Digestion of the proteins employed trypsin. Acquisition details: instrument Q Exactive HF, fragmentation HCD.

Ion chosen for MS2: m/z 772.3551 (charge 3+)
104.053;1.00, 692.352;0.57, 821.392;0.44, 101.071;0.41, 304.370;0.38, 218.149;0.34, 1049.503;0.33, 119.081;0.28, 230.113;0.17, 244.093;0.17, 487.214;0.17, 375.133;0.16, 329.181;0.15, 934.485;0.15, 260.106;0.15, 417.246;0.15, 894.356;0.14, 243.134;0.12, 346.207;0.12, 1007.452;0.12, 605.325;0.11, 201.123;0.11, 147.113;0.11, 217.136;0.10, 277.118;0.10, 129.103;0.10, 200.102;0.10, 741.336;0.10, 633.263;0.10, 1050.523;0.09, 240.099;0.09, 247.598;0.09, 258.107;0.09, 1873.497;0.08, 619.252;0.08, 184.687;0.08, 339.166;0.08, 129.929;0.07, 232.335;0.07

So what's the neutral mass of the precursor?
Mass (neutral) 2314.043 Da, computed as (m/z − 1.00728) × 3.

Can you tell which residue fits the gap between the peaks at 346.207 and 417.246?
The step is 71.039; alanine (A) has residue mass 71.037 and matches it.

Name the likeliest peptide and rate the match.
TQQEFEMLMQDLESSTAQAK, probability 99%

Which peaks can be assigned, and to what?
104.053 imm M
692.352 y7
821.392 y8
101.071 imm Q
218.149 y2
1049.503 y10
230.113 b2
244.093 int(QD)
487.214 b4
375.133 int(MQD)
329.181 y3-NH3
934.485 y9
260.106 int(MQ)
417.246 y4
894.356 b7
243.134 int(LE)
346.207 y3
1007.452 b8
605.325 y6
201.123 y2-NH3
147.113 y1
277.118 int(EF)
129.103 y1-H2O
200.102 int(AQ)
240.099 int(QE-H2O)
258.107 int(QE)

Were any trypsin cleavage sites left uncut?
Missed cleavages: none.